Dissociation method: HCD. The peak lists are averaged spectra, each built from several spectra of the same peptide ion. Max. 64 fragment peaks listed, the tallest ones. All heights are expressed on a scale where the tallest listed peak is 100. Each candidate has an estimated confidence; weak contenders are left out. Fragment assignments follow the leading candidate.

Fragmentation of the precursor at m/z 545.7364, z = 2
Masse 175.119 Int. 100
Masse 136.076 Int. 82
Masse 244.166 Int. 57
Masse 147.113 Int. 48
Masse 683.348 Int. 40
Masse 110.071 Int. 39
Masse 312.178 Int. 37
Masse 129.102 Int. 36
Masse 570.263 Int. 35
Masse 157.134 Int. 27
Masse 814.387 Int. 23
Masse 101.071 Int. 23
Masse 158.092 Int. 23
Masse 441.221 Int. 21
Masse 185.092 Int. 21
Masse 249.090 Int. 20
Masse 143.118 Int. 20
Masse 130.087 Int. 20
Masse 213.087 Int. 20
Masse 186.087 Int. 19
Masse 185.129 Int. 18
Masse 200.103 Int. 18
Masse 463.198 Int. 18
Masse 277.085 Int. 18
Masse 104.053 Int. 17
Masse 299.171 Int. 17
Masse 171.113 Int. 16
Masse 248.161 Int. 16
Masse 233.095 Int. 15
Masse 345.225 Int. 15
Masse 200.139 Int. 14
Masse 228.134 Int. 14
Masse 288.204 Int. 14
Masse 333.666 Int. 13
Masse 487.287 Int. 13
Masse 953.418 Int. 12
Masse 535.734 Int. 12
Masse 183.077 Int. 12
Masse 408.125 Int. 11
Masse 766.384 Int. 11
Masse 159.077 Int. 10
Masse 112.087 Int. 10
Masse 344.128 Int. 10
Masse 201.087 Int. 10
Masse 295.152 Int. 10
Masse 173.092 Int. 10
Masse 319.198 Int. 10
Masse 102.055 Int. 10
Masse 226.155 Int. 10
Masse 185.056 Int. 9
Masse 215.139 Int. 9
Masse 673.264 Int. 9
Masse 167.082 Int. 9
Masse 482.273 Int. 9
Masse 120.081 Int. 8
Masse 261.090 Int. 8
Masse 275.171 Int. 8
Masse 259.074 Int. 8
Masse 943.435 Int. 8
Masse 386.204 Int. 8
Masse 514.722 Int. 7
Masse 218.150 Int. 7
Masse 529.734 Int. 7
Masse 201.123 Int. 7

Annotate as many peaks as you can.
- 175.119: y1 +R
- 312.178: y2 +H
- 441.221: y3 +E
- 570.263: y4 +E
- 683.348: y5 +L
- 814.387: y6 +M
- 943.435: y7 +E
- 277.085: b2 +M[+15.9949]E
- 408.125: b3 +M
- 158.092: y1-NH3
- 295.152: y2-NH3
- 333.666: y5-NH3 2+
- 213.087: b2-CH4SO
- 259.074: b2-H2O
- 344.128: b3-CH4SO
- 249.090: a2
- 102.055: imm E
- 104.053: imm M
- 110.071: imm H
- 112.087: imm R-NH3

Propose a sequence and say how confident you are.
M[+15.9949]EMLEEHR
Assignment confidence: high